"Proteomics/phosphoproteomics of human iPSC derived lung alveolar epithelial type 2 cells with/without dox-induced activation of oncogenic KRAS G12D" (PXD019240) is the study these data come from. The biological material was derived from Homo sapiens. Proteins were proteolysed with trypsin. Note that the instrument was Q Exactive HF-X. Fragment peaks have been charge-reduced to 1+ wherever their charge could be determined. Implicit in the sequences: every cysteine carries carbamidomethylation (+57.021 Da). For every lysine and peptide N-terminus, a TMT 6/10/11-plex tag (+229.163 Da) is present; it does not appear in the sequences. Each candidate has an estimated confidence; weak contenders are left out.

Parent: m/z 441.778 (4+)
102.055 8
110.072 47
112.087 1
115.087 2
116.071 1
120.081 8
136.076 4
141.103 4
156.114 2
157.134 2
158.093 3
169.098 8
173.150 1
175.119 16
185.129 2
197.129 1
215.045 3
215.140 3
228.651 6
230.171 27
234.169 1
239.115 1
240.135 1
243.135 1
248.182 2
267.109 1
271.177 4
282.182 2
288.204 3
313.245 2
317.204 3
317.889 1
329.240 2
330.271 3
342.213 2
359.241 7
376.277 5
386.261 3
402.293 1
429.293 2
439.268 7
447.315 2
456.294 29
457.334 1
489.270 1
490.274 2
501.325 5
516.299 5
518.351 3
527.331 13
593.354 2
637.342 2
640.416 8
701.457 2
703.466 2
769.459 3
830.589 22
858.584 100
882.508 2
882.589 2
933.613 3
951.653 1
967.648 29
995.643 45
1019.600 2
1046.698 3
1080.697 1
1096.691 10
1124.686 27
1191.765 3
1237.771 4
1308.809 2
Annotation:
175.119,y1 +R
288.204,y2 +L
359.241,y3 +A
456.294,y4 +P
228.651,y4++
527.331,y5 +A
640.416,y6 +L
769.459,y7 +E
317.204,b1 +S
501.325,b3 +LA
858.584,b4 +K
995.643,b5 +H
1124.686,b6 +E
1237.771,b7 +L
1308.809,b8 +A
158.093,y1-NH3
271.177,y2-NH3
342.213,y3-NH3
439.268,y4-NH3
402.293,a2
830.589,a4
967.648,a5
1096.691,a6
141.103,int AP-CO
157.134,int LA-CO
169.098,int AP
185.129,int LA
215.140,int EL-CO
239.115,int HE-CO
240.135,int APA
243.135,int EL
267.109,int HE
282.182,int LAP
102.055,immonium E
110.072,immonium H
112.087,immonium R-NH3
230.171,whole tag
Potential peptides:
1) SLAKHELAPALR [secure, 99%]
Modified residues: only the fixed ones
Share of listed intensity explained: 85%
Bonds covered: 10 of 11
Measured neutral mass: 1763.083 Da
Residues the ladder does not order: L2-A3